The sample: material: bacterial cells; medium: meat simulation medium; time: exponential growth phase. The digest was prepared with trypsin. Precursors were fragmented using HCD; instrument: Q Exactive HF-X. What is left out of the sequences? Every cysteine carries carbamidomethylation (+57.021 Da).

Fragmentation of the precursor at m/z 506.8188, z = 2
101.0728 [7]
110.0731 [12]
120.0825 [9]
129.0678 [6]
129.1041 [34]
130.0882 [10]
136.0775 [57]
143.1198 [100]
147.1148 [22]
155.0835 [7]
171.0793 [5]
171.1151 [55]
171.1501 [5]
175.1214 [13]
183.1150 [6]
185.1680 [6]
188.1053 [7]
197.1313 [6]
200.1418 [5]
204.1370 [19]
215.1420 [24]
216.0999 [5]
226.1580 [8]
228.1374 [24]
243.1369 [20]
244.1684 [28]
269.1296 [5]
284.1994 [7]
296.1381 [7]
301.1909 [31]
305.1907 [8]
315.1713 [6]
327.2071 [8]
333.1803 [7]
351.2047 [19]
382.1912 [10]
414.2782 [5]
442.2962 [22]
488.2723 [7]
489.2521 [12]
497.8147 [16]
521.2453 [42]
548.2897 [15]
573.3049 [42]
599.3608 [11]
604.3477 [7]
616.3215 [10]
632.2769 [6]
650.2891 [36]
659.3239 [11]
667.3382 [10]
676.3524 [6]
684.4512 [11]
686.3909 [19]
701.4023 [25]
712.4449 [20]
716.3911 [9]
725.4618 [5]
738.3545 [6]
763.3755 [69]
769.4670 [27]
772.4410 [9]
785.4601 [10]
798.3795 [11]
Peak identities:
- y1 +K, 147.1148
- y2 +P, 244.1684
- y3 +G, 301.1909
- y4 +I, 414.2782
- y8(2+), 442.2962
- b5, 599.3608
- b6 +I, 712.4449
- b7 +G, 769.4670
- y1-H2O, 129.1041
- y1-NH3, 130.0882
- y2-H2O, 226.1580
- b2-NH3, 269.1296
- a6, 684.4512
- p-H2O(2+), 497.8147
Likeliest peptide: ERVTLIGPK 99%
Mods: none | Elemental formula: C45H81N13O13 | Calculated mass: 1011.6077 Da | Matched intensity: 23% | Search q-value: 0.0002 | Protein match: Phosphate propanoyltransferase (eutD, A0AAW9JYQ1) | Measured neutral mass: 1011.623 Da | Residues whose order the peaks leave open: R2-L5
Probably mixed in: GAVVLPNGTGK/2 at m/z 506.80, with b2 129.0678, y2 204.1370, b3 228.1374, b4 327.2071, y6 573.3049, y7 686.3909, y8 785.4601